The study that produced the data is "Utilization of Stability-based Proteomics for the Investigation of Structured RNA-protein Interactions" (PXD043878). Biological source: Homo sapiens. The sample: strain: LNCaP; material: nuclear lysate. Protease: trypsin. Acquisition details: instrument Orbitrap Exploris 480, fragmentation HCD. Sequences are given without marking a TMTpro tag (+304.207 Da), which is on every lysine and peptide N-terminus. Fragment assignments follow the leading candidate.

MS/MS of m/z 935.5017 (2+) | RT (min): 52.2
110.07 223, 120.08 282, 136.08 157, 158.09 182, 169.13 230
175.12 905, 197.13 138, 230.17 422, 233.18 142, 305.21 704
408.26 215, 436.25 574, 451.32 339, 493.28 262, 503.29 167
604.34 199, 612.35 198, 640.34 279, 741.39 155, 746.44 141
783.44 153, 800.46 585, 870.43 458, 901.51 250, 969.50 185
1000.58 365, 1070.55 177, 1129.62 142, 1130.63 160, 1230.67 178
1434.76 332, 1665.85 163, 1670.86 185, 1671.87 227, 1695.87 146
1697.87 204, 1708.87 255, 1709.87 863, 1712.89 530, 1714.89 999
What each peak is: {"175.12": "y1 +R", "503.29": "y5", "604.34": "y6 +T", "800.46": "y8 +PV", "901.51": "y9 +T", "1000.58": "y10 +V", "1129.62": "y11 +E", "1230.67": "y12 +T", "1434.76": "y14 +GF", "436.25": "b1 +M", "493.28": "b2 +G", "640.34": "b3 +F", "741.39": "b4 +T", "870.43": "b5 +E", "969.50": "b6 +V", "1070.55": "b7 +T", "158.09": "y1-NH3", "783.44": "y8-NH3", "408.26": "a1", "612.35": "a3", "169.13": "int(PV-CO)", "197.13": "int(PV)", "120.08": "imm F", "305.21": "whole tag", "1130.63": "y11 iso1"}
Proposed peptides:
- MGFTEVTPVTGASLR | 0.99
Elemental formula: C76[13C]7H137N19[15N]2O25S; Theoretical neutral mass: 1868.9991 Da; Error: -5.5 ppm; Matched intensity: 60%; Cleavages seen: 10 of 14; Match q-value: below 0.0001; Protein match: Double-stranded RNA-specific adenosine deaminase (ADAR, P55265); Location: 802-816; Species: Homo sapiens